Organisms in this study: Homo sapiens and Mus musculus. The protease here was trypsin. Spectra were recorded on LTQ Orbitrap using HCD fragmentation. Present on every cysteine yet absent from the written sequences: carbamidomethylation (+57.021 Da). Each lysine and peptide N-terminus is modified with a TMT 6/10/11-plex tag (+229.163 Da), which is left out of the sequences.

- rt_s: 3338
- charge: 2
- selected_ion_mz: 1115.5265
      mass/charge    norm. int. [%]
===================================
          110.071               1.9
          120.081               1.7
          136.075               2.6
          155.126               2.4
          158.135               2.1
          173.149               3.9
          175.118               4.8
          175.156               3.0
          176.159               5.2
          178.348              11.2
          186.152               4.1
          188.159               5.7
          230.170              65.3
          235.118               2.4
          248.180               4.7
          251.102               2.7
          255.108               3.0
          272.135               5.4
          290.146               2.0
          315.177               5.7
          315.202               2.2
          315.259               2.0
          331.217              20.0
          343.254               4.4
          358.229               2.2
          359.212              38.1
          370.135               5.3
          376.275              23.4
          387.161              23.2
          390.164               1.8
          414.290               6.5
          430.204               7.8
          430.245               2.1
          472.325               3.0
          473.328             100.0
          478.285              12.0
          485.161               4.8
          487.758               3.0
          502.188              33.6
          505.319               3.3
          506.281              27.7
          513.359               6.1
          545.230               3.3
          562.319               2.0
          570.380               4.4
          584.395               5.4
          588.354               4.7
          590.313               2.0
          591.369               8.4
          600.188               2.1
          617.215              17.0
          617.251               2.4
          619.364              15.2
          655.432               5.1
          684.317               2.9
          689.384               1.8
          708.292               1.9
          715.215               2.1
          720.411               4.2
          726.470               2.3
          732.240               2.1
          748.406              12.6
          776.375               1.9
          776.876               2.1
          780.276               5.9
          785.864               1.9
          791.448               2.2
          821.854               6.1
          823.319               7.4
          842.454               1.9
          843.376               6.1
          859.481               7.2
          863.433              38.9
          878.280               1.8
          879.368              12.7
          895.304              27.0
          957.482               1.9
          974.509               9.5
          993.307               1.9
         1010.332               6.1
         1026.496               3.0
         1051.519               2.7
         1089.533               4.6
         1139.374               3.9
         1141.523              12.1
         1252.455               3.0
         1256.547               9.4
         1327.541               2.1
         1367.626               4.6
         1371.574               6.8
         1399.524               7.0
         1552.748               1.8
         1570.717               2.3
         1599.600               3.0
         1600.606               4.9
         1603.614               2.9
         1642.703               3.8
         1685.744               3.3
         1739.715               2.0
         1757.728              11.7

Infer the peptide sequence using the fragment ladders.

The precursor has m/z 1115.5265 and charge 2+, which gives a neutral mass of 2229.038 Da.

y ladder, read from the C-terminal end, beginning with water plus a proton (19.018):
y1 376.275: +357.257 = K(+229.16)
y2 473.328: +97.053 = P
y3 588.354: +115.026 = D
y5 859.481: +271.127 = a gap that fits D + R (order open)
y6 974.509: +115.028 = D
y7 1089.533: +115.024 = D
y9 1367.626: +278.093 = a gap that fits D + Y, or F + M, or M + M(+15.99) (order open)
Remainder from the last y ion to MH+: 862.42 = residues left unassigned

b series, read from the N-terminus, beginning at a proton (1.007):
b1 359.212: +358.205 = E with the terminal +229.16
b2 506.281: +147.069 = F
b3 619.364: +113.083 = L/I
b4 748.406: +129.042 = E
b5 863.433: +115.027 = D
b6 1026.496: +163.063 = Y
b7 1141.523: +115.027 = D
b8 1256.547: +115.024 = D
b9 1371.574: +115.027 = D
b11 1642.703: +271.129 = a gap that fits D + R (order open)
b12 1757.728: +115.025 = D
Last b -> MH+ - H2O (whole peptide): 454.31 = a gap that fits K(+229.16) + P (order open)

Combined: EFLEDYDDD<gap 271.129>DPK. These steps give only the mass of each gap. Mass does not tell L from I, so L stands for either.

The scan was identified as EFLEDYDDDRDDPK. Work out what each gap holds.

RD weighs 271.128, for the gap of 271.129.
The peptide's calculated mass is 2229.048 Da.

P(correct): 99%
Ions assigned: [(376.275, "y1+"), (473.328, "y2+"), (588.354, "y3+"), (859.481, "y5+"), (974.509, "y6+"), (1089.533, "y7+"), (1367.626, "y9+"), (684.317, "y9++"), (359.212, "b1+"), (506.281, "b2+"), (619.364, "b3+"), (748.406, "b4+"), (863.433, "b5+"), (1026.496, "b6+"), (1141.523, "b7+"), (1256.547, "b8+"), (1371.574, "b9+"), (1642.703, "b11+"), (821.854, "b11++"), (1757.728, "b12+"), (879.368, "b12++"), (842.454, "y5-NH3+"), (957.482, "y6-NH3+"), (1739.715, "b12-H2O+"), (331.217, "a1+"), (478.285, "a2+"), (591.369, "a3+"), (720.411, "a4+"), (272.135, "int. DR"), (387.161, "int. DDR"), (502.188, "int. DDDR"), (120.081, "immonium F"), (136.075, "immonium Y"), (230.170, "cleaved tag")]